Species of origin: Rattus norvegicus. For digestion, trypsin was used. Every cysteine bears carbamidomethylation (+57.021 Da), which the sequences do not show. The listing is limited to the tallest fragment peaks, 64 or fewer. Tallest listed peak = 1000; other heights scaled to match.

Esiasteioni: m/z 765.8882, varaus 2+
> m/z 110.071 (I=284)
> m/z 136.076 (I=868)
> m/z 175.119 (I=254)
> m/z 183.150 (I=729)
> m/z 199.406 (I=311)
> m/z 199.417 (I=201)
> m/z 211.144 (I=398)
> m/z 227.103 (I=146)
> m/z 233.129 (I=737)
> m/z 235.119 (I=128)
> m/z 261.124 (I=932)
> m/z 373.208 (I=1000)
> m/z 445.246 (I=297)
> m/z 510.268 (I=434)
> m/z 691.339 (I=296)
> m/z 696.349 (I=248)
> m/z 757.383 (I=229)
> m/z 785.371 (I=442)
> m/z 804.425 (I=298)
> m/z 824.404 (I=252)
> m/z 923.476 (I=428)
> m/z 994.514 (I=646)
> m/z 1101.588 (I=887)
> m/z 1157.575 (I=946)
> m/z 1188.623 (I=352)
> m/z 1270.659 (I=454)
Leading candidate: YPIYAVQWHPEK
Chance of being right: 99%
Other candidates: n/a
Explained intensity: 75%; Source protein: Gamma-glutamyl hydrolase (Ggh, Q62867); Organism: Rattus norvegicus; Precursor neutral mass: 1529.762 Da; Residues the ladder does not order: Y1-P2, P10-K12
Ion assignments: imm H (110.07) | imm Y (136.08) | internal-PI-CO (183.15) | internal-PI (211.14) | internal-PE (227.10) | a2 (233.13) | internal-HP (235.12) | b2 (261.12) | y3 (373.21) | internal-PIYA (445.25) | y4 (510.27) | y5 (696.35) | p-NH3 2+ (757.38) | y6 (824.40) | y7 (923.48) | y8 (994.51) | y9 (1157.58) | y10 (1270.66)